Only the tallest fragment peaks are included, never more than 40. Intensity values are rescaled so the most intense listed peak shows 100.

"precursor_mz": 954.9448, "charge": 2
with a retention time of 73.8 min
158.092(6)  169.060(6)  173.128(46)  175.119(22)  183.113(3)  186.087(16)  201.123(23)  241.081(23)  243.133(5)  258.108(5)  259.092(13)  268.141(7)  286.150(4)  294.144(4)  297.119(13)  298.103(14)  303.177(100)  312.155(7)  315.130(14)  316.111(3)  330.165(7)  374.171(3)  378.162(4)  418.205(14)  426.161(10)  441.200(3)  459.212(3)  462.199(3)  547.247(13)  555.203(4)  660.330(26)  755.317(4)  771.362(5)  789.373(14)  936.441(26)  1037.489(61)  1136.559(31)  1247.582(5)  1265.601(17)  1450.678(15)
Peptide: SLEEGQEVTFEIEDGAR
Match confidence: 0.99
Error: +0.1 ppm | Explained intensity: 93% | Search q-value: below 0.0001 | Precursor neutral mass: 1907.875 Da | Order not fixed by the main ion series: S1-L2, G5-Q6, G15-A16
Assigned peaks: y1-NH3 at 158.092 | a2 at 173.128 | y1 at 175.119 | b2-H2O at 183.113 | internal GQ at 186.087 | b2 at 201.123 | internal EE-H2O at 241.081 | internal LE at 243.133 | internal QE at 258.108 | internal EE at 259.092 | y3-NH3 at 286.150 | internal EGQ-H2O at 297.119 | internal EEG-H2O at 298.103 | y3 at 303.177 | b3-H2O at 312.155 | internal EGQ at 315.130 | internal EEG at 316.111 | b3 at 330.165 | y4 at 418.205 | b4-H2O at 441.200 | b4 at 459.212 | y5 at 547.247 | y6 at 660.330 | b7-H2O at 755.317 | y7-H2O at 771.362 | y7 at 789.373 | y8 at 936.441 | y9 at 1037.489 | y10 at 1136.559 | y11-H2O at 1247.582 | y11 at 1265.601 | y13 at 1450.678

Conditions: The material is from Priestia megaterium NBRC 15308 = ATCC 14581. Recorded for this sample: strain: NBRC 15308 (ATCC 14581). enzyme=trypsin. Note that the instrument was Q Exactive.